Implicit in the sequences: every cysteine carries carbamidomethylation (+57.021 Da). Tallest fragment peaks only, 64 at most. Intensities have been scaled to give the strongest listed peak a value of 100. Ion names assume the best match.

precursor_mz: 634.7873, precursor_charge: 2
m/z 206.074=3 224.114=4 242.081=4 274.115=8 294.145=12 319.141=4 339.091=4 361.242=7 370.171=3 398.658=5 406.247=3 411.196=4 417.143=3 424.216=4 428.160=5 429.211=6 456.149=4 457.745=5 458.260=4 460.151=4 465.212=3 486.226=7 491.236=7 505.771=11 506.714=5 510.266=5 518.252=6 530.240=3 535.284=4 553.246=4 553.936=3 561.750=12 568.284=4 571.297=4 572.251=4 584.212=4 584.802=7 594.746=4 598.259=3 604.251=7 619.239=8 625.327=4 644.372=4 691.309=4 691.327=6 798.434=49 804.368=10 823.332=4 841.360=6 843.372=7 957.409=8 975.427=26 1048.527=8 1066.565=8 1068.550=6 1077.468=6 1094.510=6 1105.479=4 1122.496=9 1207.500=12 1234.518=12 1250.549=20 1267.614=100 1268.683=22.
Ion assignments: y2 = 294.145, int FGN = 319.141, b4-H2O = 411.196, b4 = 429.211, y4 = 465.212, b5 = 486.226, b11-NH3²⁺ = 553.246, b11²⁺ = 561.750, y6-NH3 = 619.239, b8 = 804.368, y8-NH3 = 823.332, b9-H2O = 843.372, b10-H2O = 957.409, b10 = 975.427, b11-NH3 = 1105.479, b11 = 1122.496
Top candidate: KGNEGFGNGNFQ [75%]
Observed mass: 1267.560 Da

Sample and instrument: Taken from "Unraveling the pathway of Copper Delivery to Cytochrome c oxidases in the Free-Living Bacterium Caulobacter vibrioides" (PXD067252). The sample analysed here came from Caulobacter vibrioides NA1000. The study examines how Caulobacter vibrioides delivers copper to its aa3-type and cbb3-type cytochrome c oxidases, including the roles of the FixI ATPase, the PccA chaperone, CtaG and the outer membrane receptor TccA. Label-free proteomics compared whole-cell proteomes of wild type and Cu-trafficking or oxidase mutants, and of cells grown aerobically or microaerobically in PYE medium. The peptides come from proteins digested with trypsin. Run on timsTOF Pro.